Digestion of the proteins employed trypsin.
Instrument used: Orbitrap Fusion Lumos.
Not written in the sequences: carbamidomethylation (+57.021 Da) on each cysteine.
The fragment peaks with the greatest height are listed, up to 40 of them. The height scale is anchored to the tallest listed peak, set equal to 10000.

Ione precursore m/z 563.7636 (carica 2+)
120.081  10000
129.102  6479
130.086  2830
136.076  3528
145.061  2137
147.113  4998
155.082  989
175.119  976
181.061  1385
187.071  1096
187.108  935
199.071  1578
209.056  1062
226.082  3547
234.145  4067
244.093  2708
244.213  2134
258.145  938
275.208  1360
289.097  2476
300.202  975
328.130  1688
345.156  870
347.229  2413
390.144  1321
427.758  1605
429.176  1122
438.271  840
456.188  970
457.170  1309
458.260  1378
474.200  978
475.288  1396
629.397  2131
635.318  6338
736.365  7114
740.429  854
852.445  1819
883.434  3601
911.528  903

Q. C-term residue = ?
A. That is lysine (K).

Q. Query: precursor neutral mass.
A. Take the m/z, subtract 1.00728, multiply what remains by 2, and you get 1125.513 Da.

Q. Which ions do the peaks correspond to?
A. 120.081 [imm F]; 129.102 [y1-H2O]; 130.086 [y1-NH3]; 147.113 [y1]; 226.082 [b2-H2O]; 234.145 [y2]; 244.093 [b2]; 289.097 [CQ internal]; 347.229 [y3]; 390.144 [TCQ internal]; 458.260 [y4-NH3]; 474.200 [b4-H2O]; 475.288 [y4]; 635.318 [y5]; 736.365 [y6]; 883.434 [y7]

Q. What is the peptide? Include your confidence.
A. ENFTCQLSK
Posterior probability: 99%

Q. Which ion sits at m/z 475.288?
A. The peak at m/z 475.288 is assigned to y4, which represents the last 4 residues (QLSK), charge 1+.

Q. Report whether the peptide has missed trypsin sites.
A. The peptide contains none.

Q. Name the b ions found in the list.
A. b2.

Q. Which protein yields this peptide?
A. Phosphotransferase (EHI_098290, A0A8U0WP42), residues 419 to 427.